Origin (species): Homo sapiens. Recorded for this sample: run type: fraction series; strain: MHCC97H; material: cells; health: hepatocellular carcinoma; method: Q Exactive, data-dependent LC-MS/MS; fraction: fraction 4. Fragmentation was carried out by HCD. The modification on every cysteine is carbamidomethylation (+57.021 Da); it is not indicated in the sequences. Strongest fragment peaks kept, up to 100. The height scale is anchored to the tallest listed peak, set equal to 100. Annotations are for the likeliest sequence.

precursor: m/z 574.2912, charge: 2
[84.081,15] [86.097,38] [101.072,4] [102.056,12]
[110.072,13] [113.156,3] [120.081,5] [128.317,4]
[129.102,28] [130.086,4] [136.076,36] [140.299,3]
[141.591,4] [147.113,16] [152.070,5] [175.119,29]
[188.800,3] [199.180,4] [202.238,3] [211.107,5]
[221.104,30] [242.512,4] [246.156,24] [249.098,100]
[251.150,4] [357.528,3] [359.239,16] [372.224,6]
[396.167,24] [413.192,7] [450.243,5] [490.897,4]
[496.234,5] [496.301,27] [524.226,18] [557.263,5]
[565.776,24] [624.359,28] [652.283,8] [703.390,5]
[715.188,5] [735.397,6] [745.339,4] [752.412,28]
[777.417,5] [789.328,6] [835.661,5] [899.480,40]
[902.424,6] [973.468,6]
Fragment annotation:
mz,ion
175.119,y1 +R
246.156,y2 +A
359.239,y3 +L
496.301,y4 +H
624.359,y5 +Q
752.412,y6 +Q
899.480,y7 +F
450.243,y7 2+
249.098,b2 +[Gln->pyro-Glu]-QH
396.167,b3 +F
524.226,b4 +Q
652.283,b5 +Q
789.328,b6 +H
902.424,b7 +L
973.468,b8 +A
735.397,y6-NH3
221.104,a2
565.776,precursor-NH3 2+
251.150,internal HL
413.192,internal HFQ
86.097,imm(L/I)
101.072,imm(Q)
110.072,imm(H)
120.081,imm(F)
Suggested sequence: [Gln->pyro-Glu]-QHFQQHLAR
Reliability: very high, 99%
Molecular formula: C51H74N18O13; Monoisotopic mass: 1146.5683 Da; Error: -0.4 ppm; Bond coverage: 7 of 8; Taxon: Homo sapiens